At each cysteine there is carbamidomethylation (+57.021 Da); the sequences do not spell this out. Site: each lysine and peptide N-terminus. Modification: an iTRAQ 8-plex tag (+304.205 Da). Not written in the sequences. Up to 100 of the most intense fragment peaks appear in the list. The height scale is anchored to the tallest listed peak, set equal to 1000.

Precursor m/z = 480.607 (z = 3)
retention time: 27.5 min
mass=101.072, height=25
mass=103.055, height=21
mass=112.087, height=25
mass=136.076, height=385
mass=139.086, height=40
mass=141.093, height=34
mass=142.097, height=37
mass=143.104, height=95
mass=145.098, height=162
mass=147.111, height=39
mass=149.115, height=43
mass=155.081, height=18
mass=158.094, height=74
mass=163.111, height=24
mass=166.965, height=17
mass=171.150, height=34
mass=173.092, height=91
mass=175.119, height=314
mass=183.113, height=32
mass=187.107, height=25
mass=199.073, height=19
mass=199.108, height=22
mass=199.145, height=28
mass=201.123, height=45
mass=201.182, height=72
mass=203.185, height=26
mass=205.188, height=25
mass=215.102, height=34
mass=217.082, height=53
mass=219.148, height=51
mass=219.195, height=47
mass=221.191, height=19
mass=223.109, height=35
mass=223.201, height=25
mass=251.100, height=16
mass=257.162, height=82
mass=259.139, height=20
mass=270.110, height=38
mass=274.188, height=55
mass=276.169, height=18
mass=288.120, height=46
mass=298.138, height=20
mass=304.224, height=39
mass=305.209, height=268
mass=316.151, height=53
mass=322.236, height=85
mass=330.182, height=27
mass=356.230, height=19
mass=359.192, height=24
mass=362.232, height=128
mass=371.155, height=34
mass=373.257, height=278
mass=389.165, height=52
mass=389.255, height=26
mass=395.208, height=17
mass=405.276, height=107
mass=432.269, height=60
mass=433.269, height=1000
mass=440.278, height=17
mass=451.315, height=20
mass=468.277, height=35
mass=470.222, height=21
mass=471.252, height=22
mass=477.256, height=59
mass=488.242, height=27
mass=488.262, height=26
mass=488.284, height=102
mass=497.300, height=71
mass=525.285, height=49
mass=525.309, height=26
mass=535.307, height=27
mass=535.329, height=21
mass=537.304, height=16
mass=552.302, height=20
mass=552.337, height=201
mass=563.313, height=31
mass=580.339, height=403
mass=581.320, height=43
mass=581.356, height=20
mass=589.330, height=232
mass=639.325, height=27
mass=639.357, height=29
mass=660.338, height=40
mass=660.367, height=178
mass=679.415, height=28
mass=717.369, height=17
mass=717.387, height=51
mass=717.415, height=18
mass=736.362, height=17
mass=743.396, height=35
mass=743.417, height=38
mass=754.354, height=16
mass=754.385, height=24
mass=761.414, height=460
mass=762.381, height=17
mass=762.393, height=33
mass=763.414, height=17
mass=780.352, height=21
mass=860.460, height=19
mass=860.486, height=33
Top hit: QFVTATDVVR (99%)
Chemical formula: C57[13C]7H106N17[15N]O19 | Calculated mass: 1438.8087 Da | Cleavages seen: 9 of 9 | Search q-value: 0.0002 | Taxon: Felis catus | Residues the ladder does not order: none
Matched peaks:
- y1, 175.119
- y2, 274.188
- y3, 373.257
- y4, 488.284
- y5, 589.330
- y6, 660.367
- y7, 761.414
- y8, 860.486
- b1, 433.269
- b2, 580.339
- b3, 679.415
- y1-17, 158.094
- y2-17, 257.162
- y3-17, 356.230
- y4-17, 471.252
- b2-17, 563.313
- a1, 405.276
- int TA-28, 145.098
- int TA-18, 155.081
- int VV-28, 171.150
- int TA, 173.092
- int VT-18, 183.113
- int DV-28, 187.107
- int TD-18, 199.073
- int VV, 199.145
- int VT, 201.123
- int DV, 215.102
- int TD, 217.082
- int ATD-18, 270.110
- int ATD, 288.120
- int TDV-18, 298.138
- int TDV, 316.151
- int TATD, 389.165
- imm(Q), 101.072
- imm(R-17), 112.087

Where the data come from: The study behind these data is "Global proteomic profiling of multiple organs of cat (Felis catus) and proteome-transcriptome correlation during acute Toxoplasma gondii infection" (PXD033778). Sample organism: Felis catus. Experimental condition: time: 7 days post-infection. The digest was prepared with trypsin. For these measurements the instrument was TripleTOF 5600.